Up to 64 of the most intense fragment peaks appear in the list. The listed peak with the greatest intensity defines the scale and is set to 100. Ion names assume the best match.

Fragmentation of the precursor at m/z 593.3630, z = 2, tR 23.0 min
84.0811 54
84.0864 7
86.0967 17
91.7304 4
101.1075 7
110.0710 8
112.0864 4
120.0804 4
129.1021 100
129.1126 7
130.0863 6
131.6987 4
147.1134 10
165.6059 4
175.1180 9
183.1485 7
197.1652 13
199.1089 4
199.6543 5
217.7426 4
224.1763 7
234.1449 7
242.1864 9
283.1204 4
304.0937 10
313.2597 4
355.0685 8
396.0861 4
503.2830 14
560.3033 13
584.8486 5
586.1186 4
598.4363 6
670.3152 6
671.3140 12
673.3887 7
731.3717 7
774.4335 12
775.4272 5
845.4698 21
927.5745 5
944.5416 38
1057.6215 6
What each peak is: y(1) +K at 147.1134; y(2) +S at 234.1449; y(5) +PAT at 503.2830; y(6) +G at 560.3033; y(7) +L at 673.3887; y(8) +T at 774.4335; y(9) +A at 845.4698; y(10) +V at 944.5416; y(11) +I at 1057.6215; b(2) +KI at 242.1864; y(1)-H2O at 129.1021; y(1)-NH3 at 130.0863; b(2)-H2O at 224.1763; a(1) at 101.1075; a(3) at 313.2597; precursor-NH3^2+ at 584.8486; immonium K-NH3 at 84.0811; immonium L/I at 86.0967
Plausible peptides:
#1 KIVATLGPATSK: 0.99
Modifications: none; Elemental formula: C53H96N14O16; Mass error: -1.2 ppm; Matched intensity: 68%; Bond coverage: 9 of 11; Neutral mass: 1184.711 Da; Cleavage: one end was not made by the enzyme; Order not fixed by the main ion series: P8-T10

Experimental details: Derived from Maribacter sp. MAR_2009_72. The sample: strain: MAR_2009_72 (DSM 29384); material: cells; medium: HaHa_100V with 0.3 g/L casamino acids; treatment: galactose; dose: 2 g/L; time: harvest at OD600 0.25. Digested with trypsin. The peptide ions were fragmented by HCD; the mass spectrometer was Q Exactive HF.